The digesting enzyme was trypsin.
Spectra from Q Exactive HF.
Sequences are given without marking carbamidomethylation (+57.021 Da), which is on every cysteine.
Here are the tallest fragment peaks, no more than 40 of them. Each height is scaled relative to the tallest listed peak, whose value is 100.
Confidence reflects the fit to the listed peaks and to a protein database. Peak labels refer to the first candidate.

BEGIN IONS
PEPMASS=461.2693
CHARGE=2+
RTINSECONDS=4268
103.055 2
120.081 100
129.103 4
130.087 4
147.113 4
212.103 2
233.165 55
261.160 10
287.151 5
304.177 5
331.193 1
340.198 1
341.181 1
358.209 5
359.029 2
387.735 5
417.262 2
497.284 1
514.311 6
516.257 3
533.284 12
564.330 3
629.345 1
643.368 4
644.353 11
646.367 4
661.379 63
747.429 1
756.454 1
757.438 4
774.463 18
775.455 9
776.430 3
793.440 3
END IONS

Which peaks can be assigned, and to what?
y4 = 533.284; y5 = 661.379; y5²⁺ = 331.193; y6 = 774.463; y6²⁺ = 387.735; b2 = 261.160; y4-NH3 = 516.257; y5-NH3 = 644.353; y6-H2O = 756.454; y6-NH3 = 757.438; a2 = 233.165; imm. F = 120.081

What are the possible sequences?
1. FLKN[Deamidated]RSR - good

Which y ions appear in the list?
y4, y5 and y6.

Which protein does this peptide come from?
Protein-glutamine gamma-glutamyltransferase 2 (Tgm2, P21981), residues 203 to 209.

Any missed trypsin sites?
Yes; the enzyme missed 2, after K3 and R5.